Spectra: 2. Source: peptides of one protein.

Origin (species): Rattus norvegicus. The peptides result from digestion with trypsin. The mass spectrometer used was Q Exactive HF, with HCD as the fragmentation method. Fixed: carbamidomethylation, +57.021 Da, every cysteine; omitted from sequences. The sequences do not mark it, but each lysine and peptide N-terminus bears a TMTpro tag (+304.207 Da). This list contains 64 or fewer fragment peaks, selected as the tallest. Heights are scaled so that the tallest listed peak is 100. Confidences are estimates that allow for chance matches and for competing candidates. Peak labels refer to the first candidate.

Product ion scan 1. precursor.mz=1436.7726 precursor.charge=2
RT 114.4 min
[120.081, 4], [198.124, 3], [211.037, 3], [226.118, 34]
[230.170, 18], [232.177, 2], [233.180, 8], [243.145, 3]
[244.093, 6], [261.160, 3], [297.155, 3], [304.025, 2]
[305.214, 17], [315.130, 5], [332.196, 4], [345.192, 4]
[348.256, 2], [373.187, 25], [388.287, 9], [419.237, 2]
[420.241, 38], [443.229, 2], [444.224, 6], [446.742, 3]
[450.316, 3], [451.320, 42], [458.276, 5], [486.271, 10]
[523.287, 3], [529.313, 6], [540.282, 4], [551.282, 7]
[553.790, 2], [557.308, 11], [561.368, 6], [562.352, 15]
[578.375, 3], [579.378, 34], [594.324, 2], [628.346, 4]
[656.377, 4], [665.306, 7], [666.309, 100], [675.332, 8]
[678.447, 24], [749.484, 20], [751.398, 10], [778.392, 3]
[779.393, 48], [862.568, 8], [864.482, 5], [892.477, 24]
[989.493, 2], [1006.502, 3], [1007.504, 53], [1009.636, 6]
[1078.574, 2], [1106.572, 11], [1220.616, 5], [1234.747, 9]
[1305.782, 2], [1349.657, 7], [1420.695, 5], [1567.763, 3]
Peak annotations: imm(F) 120.08, PQ-CO internal 198.12, PQ internal 226.12, NE internal 244.09, FL internal 261.16, APQ internal 297.16, cleaved tag 305.21, NEA internal 315.13, FLA internal 332.20, PQF internal 373.19, b1 420.24, FAPQ internal 444.22, y1 451.32, PQFL internal 486.27, a2 523.29, b2 551.28, PQFLA internal 557.31, y2-H2O 561.37, y2-NH3 562.35, y2 579.38, PQFLAV internal 656.38, b3 666.31, y3 678.45, y4 749.48, a4 751.40, b4 779.39, y5 862.57, a5 864.48, b5 892.48, b6-H2O 989.49, b6 1007.50, y6 1009.64, a7 1078.57, b7 1106.57, b8 1220.62, y8 1234.75, y9 1305.78, b9 1349.66, b10 1420.70, b11 1567.76
Candidate: DMDLIDVNEAFAPQFLAVQK [99%]

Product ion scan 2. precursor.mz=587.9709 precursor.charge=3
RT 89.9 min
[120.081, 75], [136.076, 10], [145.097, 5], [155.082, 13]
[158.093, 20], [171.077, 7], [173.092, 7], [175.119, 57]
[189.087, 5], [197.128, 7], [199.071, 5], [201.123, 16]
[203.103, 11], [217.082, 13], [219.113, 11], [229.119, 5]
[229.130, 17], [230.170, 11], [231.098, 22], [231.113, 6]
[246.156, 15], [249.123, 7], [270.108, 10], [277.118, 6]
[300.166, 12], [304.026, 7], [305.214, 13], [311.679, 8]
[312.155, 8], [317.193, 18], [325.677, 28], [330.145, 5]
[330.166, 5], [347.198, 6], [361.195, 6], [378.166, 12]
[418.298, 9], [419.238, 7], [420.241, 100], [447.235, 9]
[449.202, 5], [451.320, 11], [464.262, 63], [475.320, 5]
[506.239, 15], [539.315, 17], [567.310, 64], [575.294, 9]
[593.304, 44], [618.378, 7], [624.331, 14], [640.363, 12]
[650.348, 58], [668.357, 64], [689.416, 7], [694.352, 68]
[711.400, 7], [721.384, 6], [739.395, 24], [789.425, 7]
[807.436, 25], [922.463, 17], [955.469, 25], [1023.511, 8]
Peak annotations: imm(F) 120.08, TA-CO internal 145.10, TA-H2O internal 155.08, y1-NH3 158.09, TA internal 173.09, y1 175.12, TD-CO internal 189.09, TD-H2O internal 199.07, DL-CO internal 201.12, TE-CO internal 203.10, TD internal 217.08, FA internal 219.11, DL internal 229.12, y2-NH3 229.13, TE internal 231.10, FT-H2O internal 231.11, y2 246.16, FT internal 249.12, EF internal 277.12, y3-NH3 300.17, cleaved tag 305.21, TDL-H2O internal 312.16, y3 317.19, TDL internal 330.17, TEF internal 378.17, b1 420.24, y4-NH3 447.24, TEFA internal 449.20, y4 464.26, a2 539.32, b2 567.31, y5-H2O 575.29, y5 593.30, a3 640.36, b3-H2O 650.35, b3 668.36, y6 694.35, a4 711.40, b4-H2O 721.38, b4 739.40, y7-H2O 789.43, y7 807.44, y8 922.46, b6 955.47, y9 1023.51
Candidate: DFTATDLTEFAAR [99%]

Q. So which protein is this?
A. 3-ketoacyl-CoA thiolase, mitochondrial (Acaa2, P13437).

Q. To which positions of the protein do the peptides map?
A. DFTATDLTEFAAR (26-38), DMDLIDVNEAFAPQFLAVQK (313-332).

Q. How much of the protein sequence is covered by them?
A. They cover 8% of the protein, 33 of its 397 residues.